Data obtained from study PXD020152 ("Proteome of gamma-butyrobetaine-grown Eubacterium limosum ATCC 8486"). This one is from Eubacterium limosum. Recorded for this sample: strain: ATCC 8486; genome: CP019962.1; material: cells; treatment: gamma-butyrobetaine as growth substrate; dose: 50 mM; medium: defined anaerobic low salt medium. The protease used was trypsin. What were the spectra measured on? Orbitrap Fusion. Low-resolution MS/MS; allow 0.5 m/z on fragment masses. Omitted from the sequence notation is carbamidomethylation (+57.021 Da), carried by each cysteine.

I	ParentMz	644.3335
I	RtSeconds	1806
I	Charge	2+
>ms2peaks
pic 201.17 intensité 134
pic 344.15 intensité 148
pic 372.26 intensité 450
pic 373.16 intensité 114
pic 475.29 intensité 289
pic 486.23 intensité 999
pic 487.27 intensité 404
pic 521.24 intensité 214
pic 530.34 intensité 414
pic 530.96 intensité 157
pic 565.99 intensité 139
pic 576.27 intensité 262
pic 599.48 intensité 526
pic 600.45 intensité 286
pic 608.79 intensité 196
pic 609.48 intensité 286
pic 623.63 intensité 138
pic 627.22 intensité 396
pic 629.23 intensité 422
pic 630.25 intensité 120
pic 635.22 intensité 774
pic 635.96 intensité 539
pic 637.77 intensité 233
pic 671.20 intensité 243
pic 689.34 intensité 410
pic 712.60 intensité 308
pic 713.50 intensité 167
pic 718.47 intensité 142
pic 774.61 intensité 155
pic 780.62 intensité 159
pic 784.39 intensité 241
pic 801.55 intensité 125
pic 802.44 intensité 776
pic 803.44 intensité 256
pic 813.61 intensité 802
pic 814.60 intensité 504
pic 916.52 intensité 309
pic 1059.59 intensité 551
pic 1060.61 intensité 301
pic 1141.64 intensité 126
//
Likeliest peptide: DLN(deam)MTLINPQK [0.98]
Mods: deamidation on N3 | Formula: C55H94N14O19S | Calculated monoisotopic mass: 1286.6540 Da | Precursor error: -1.2 ppm | Matched intensity: 70% | Bond coverage: 8 of 10 | Protein: Anti-sigma factor antagonist (B2M23_11780, A0AAC9QUH5) | Order not shown by the fragments: D1-L2, P9-Q10
Assigned peaks:
* 201.17 = a(2)
* 344.15 = b(3)
* 372.26 = y(3)
* 373.16 = y(3) isotope
* 475.29 = b(4)
* 486.23 = y(4)
* 487.27 = y(4) isotope
* 530.34 = y(9)(2+)
* 576.27 = b(5)
* 599.48 = y(5)
* 635.22 = prec-H2O(2+)
* 689.34 = b(6)
* 712.60 = y(6)
* 713.50 = y(6) isotope
* 784.39 = b(7)-H2O
* 802.44 = b(7)
* 803.44 = b(7) isotope
* 813.61 = y(7)
* 814.60 = y(7) isotope
* 916.52 = b(8)
* 1059.59 = y(9)
* 1060.61 = y(9) isotope
* 1141.64 = b(10)